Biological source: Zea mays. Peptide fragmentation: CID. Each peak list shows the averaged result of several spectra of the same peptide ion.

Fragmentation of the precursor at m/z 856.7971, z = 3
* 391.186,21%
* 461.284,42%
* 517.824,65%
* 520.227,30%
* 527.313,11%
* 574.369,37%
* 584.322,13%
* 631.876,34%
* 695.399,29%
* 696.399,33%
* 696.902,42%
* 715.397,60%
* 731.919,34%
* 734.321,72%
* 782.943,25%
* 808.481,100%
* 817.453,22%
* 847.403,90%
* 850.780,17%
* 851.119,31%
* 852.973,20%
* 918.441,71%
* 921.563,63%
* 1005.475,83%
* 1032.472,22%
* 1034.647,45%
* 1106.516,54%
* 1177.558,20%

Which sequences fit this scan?
AIVKDPAILLLDEATSALDVESER (0.99)

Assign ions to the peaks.
808.481 b8 | 847.403 y7 | 1005.475 y9 | 734.321 y6 | 918.441 y8 | 517.824 b10^2 | 921.563 b9 | 1106.516 y10 | 1034.647 b10 | 696.902 b13^2 isotope | 461.284 b9^2 | 574.369 b11^2 | 631.876 b12^2 | 731.919 b14^2 | 696.399 b13^2 | 851.119 precursor-NH3^3 | 520.227 y4 | 695.399 b7 | 817.453 b16-NH3^2 | 391.186 y3 | 852.973 b17-NH3^2 | 1177.558 y11 | 850.780 precursor-H2O^3 | 527.313 b5